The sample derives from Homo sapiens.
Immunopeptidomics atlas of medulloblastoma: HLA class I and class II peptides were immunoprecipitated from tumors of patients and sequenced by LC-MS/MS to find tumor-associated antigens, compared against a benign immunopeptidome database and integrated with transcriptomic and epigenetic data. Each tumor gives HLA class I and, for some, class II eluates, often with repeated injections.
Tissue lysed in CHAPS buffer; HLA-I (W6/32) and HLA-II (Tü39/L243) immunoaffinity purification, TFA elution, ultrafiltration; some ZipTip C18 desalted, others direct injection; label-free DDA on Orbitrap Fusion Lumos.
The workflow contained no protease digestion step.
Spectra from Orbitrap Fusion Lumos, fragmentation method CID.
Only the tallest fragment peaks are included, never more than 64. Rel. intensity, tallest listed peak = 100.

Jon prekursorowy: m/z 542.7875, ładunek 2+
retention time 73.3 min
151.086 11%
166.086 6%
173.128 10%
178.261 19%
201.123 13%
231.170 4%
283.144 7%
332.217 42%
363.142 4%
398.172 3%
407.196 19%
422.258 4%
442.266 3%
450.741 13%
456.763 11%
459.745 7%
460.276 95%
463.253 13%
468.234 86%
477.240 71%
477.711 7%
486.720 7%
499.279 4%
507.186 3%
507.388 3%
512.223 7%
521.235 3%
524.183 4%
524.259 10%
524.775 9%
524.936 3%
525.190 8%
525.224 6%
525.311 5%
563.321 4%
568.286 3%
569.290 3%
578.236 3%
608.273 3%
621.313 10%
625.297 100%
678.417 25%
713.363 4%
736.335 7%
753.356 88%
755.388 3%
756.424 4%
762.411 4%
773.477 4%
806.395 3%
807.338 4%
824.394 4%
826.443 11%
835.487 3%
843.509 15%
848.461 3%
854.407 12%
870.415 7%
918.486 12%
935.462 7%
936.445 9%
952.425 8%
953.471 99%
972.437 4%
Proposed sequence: FYSNIQTVI
ID confidence: 0.99
PTMs: none | Monoisotopic mass: 1083.5601 Da | Explained intensity: 51% | Cleavages seen: 5 of 8 | Observed mass: 1083.560 Da
Fragment annotation: b_5 (625.297) | b_8 (953.471) | y_4 (460.276) | b_6 (753.356) | y_3 (332.217) | internal TV (201.123) | b_7 (854.407) | internal TV-CO (173.128) | b_8-NH3 (936.445) | a_2 (283.144) | b_8-H2O (935.462) | b_6-NH3 (736.335) | y_2 (231.170) | y_7-H2O (756.424) | b_5-NH3 (608.273) | b_3 (398.172) | y_4-H2O (442.266)